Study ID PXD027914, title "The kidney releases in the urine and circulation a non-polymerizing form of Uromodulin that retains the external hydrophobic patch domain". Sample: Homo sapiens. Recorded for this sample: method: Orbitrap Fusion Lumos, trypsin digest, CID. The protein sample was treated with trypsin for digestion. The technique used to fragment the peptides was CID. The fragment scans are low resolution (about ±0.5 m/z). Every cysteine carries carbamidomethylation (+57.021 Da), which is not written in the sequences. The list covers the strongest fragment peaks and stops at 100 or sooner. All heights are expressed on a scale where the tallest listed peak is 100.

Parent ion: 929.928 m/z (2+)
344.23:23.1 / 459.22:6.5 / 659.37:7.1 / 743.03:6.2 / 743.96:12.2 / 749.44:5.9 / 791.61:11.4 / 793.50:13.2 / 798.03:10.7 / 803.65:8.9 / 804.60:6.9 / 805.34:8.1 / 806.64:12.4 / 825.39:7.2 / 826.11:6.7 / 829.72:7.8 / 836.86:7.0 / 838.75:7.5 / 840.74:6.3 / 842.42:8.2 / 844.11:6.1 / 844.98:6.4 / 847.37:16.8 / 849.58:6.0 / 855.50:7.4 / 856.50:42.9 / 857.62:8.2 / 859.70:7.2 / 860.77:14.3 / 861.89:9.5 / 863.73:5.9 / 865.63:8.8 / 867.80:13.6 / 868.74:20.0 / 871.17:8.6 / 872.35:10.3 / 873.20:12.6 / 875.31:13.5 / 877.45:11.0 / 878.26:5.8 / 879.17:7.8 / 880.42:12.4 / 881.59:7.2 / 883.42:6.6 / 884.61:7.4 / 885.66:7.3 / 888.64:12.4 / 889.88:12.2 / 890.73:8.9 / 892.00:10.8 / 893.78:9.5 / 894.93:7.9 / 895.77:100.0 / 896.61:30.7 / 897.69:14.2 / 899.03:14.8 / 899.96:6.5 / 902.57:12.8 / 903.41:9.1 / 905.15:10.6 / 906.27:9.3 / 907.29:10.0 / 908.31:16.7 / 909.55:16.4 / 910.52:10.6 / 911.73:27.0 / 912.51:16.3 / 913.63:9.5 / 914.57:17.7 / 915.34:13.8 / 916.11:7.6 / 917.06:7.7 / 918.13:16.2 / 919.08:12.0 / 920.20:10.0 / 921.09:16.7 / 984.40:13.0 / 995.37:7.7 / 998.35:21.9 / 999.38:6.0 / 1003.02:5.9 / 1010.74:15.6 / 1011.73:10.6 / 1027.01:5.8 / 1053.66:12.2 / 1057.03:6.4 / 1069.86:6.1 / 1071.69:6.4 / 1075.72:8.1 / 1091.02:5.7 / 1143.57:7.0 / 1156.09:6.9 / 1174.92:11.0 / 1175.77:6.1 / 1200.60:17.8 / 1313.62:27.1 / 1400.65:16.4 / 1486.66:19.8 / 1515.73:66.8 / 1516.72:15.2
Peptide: SWVPHTFESELSDPVE [almost certain]
Mods: none
Matched intensity: 25%
Bond coverage: 9 of 15
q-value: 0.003
Source protein: Alpha-1B-glycoprotein (A1BG, P04217)
Position in protein: 474-489
Precursor neutral mass: 1857.841 Da
Peak annotations: [(344.23, "y3"), (459.22, "y4"), (659.37, "y6"), (743.96, "y13^2"), (793.50, "y14^2"), (855.50, "b7"), (856.50, "b15^2"), (875.31, "y8"), (921.09, "p-18^2"), (984.40, "b8"), (1200.60, "b10"), (1313.62, "b11"), (1400.65, "b12"), (1486.66, "y13"), (1515.73, "b13"), (1516.72, "b13+i")]